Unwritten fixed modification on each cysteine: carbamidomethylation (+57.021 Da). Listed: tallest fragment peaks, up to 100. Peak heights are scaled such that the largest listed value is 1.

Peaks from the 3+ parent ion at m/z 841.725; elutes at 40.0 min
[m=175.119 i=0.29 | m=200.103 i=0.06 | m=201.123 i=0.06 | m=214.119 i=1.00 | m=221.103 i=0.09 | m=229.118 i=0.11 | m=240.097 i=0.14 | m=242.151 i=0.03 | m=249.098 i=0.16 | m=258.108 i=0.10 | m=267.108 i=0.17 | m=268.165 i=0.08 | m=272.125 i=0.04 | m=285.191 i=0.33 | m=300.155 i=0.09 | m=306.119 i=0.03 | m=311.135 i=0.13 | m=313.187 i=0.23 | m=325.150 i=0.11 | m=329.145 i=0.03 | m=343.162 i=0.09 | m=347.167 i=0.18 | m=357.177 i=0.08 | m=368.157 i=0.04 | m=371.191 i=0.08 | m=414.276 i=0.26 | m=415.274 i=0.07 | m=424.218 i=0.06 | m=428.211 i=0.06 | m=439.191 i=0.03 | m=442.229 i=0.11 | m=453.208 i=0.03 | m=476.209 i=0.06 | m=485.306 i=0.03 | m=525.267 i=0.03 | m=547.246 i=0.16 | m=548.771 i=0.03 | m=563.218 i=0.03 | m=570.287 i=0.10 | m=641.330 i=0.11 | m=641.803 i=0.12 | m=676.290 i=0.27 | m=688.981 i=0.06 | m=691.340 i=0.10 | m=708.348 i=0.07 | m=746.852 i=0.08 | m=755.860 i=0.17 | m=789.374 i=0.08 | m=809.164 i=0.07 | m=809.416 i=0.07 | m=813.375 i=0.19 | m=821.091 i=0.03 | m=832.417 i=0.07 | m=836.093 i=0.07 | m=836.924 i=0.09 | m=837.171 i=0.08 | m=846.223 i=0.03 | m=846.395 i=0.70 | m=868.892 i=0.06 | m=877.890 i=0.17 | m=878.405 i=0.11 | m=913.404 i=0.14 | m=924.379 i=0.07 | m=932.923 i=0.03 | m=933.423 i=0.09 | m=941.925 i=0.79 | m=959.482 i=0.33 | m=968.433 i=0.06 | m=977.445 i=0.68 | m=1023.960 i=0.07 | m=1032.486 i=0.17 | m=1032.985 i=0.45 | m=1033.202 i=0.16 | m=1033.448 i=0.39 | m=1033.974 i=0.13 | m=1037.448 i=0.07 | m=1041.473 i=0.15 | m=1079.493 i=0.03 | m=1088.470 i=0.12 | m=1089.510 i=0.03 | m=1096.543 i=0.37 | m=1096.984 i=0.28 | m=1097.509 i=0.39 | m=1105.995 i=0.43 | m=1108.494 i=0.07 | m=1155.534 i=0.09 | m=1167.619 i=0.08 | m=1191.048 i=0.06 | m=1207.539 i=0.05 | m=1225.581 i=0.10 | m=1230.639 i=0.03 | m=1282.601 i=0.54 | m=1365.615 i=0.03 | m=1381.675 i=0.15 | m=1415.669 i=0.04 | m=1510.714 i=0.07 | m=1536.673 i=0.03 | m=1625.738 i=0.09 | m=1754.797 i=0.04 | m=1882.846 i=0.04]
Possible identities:
1) AAAVEQAGAEDEVGEHLGIEAEGDR	0.99
Mods: none | Formula: C103H163N31O43 | Backbone bonds with an ion: 22 of 24 | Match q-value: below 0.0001 | Source protein: DUF3027 domain-containing protein (FRAAL6731, Q0RB34) | Protein positions: 164-188 | Order not fixed by the main ion series: G23-D24
Fragment annotation:
175.119: y1
200.103: internal QA
201.123: internal VE-CO
214.119: b3
229.118: internal VE
240.097: internal EQ-H2O
242.151: internal AAV
249.098: internal EH-H2O
258.108: internal EQ
267.108: internal EH
285.191: a4
300.155: internal AVE
311.135: internal EQA-H2O
313.187: b4
329.145: internal EQA
347.167: y3
357.177: internal VEQ
371.191: internal AAVE
424.218: b5-H2O
428.211: internal AVEQ
442.229: b5
476.209: y4
547.246: y5
548.771: y10++
570.287: b6
641.330: b7
641.803: y12++
676.290: y6
691.340: y13++
746.852: y14-H2O++
755.860: y14++
789.374: y7
813.375: y15++
846.395: y8
868.892: y16-H2O++
877.890: y16++
913.404: y17++
932.923: y18-H2O++
941.925: y18++
959.482: y9
968.433: y19-H2O++
977.445: y19++
1041.473: y20++
1096.543: y10
1096.984: y21-H2O++
1105.995: y21++
1155.534: y22++
1191.048: y23++
1225.581: y11
1282.601: y12
1381.675: y13
1510.714: y14
1625.738: y15
1754.797: y16
1882.846: y18

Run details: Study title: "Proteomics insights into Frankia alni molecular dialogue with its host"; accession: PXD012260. Sample species: Frankia alni ACN14a. Recorded for this sample: strain: ACN14a. Digestion of the proteins employed trypsin. Mass spectrometer: Q Exactive.